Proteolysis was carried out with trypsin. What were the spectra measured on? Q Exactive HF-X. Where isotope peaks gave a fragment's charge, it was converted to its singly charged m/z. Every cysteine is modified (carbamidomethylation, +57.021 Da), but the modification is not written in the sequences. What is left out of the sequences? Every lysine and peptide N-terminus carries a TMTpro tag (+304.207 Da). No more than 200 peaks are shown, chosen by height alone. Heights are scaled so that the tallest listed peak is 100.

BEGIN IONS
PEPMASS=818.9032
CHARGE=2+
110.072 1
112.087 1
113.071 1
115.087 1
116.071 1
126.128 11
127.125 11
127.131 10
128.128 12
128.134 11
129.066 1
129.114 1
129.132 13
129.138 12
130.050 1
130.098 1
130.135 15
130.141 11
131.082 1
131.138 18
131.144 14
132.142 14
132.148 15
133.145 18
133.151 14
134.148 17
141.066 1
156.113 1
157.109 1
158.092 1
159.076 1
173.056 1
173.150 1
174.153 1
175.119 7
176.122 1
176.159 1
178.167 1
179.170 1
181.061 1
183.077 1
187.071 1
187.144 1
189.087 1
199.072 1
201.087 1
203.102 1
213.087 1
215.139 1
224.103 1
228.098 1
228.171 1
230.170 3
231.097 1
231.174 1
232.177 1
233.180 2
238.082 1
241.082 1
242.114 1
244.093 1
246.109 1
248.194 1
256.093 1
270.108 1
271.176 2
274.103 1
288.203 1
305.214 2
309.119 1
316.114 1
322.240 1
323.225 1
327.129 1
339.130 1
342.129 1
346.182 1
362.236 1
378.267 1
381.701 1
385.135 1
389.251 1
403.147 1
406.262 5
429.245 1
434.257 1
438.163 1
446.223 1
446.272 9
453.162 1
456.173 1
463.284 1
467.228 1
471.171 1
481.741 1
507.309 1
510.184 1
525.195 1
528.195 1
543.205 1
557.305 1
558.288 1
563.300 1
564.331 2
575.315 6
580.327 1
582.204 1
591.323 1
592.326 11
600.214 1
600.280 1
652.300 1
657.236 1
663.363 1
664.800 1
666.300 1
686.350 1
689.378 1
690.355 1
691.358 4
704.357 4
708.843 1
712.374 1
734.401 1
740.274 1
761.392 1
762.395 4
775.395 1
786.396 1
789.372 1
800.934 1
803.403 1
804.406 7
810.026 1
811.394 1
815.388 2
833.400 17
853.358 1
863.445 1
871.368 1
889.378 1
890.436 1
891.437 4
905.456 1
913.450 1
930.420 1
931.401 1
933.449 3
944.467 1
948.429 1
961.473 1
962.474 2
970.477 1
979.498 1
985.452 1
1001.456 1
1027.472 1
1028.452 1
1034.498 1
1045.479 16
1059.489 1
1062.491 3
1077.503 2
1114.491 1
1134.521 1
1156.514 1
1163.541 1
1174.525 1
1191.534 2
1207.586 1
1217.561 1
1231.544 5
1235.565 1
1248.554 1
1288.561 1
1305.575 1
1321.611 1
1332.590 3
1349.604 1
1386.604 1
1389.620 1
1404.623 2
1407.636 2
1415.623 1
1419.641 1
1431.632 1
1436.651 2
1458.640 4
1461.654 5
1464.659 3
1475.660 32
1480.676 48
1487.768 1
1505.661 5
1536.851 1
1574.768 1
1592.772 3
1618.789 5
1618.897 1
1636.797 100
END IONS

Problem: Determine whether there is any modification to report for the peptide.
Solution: No, none.

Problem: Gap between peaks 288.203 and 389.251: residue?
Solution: Peak-to-peak difference 101.048; matches threonine (T), residue mass 101.048.

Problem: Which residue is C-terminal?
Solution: Arginine (R).

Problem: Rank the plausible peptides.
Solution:
1. TGEPDEEEGTLR (confidence 0.99)

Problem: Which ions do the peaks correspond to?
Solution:
1636.797	precursor+
131.138	tag reporter
133.145	tag reporter
134.148	tag reporter
833.400	y7+
1045.479	y9+
132.148	tag reporter
130.135	tag reporter
133.151	tag reporter
131.144	tag reporter
132.142	tag reporter
129.132	tag reporter
128.128	tag reporter
129.138	tag reporter
126.128	tag reporter
127.125	tag reporter
592.326	b3+
130.141	tag reporter
128.134	tag reporter
127.131	tag reporter
446.272	y4+
175.119	y1+
804.406	b5+
575.315	y5+
1231.544	y11+
406.262	b1+
704.357	y6+
1062.491	b7+
933.449	b6+
1191.534	b8+
564.331	a3+
305.214	cleaved tag
271.176	y2-NH3+
815.388	y7-H2O+
158.092	y1-NH3+
463.284	b2+
1349.604	b10+
471.171	int. EPDE
288.203	y2+
429.245	y4-NH3+
342.129	int. EPD
1028.452	y9-NH3+
1174.525	y10+
1248.554	b9+
378.267	a1+
600.214	int. PDEEE
112.087	Imm-R-NH3
931.401	y8-NH3+
1163.541	a8+
1156.514	y10-H2O+
316.114	int. EEG
948.429	y8+
1027.472	y9-H2O+
389.251	y3+
157.109	y1-H2O+
557.305	y5-H2O+
905.456	a6+
1321.611	a10+
657.236	int. PDEEEG
558.288	y5-NH3+
689.378	b4+
686.350	y6-H2O+
786.396	b5-H2O+
930.420	y8-H2O+
176.122	y1+ isotope
1034.498	a7+
129.114	Imm-R

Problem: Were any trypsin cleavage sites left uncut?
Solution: Zero missed sites.